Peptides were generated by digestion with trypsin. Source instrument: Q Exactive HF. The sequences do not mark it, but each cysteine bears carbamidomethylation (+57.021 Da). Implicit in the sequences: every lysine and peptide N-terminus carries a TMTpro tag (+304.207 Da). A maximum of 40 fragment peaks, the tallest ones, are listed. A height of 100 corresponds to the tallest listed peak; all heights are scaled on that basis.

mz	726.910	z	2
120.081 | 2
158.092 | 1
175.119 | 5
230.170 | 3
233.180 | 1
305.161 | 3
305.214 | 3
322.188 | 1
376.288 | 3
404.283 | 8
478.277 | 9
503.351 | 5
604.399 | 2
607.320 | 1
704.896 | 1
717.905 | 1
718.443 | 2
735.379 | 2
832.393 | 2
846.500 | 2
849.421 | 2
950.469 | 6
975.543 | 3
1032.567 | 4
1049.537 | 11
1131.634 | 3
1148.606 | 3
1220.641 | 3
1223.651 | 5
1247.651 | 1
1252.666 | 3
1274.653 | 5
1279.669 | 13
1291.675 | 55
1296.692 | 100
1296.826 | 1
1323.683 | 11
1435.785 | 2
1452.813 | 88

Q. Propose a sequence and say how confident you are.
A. VVTNQEGVFR
How sure: near certain
Competing matches: none close

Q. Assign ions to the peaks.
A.
m/z 120.081: imm(F)
m/z 158.092: y1-17
m/z 175.119: y1
m/z 305.161: y2-17
m/z 305.214: intact tag
m/z 322.188: y2
m/z 376.288: a1
m/z 404.283: b1
m/z 478.277: y4
m/z 503.351: b2
m/z 604.399: b3
m/z 607.320: y5
m/z 717.905: parent-18(2+)
m/z 718.443: b4
m/z 735.379: y6
m/z 832.393: y7-17
m/z 846.500: b5
m/z 849.421: y7
m/z 950.469: y8
m/z 975.543: b6
m/z 1032.567: b7
m/z 1049.537: y9
m/z 1131.634: b8
m/z 1452.813: parent

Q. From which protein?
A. Phosphatidylinositol-3-phosphatase SAC1 (Sacm1l, Q9ES21), residues 377 to 386.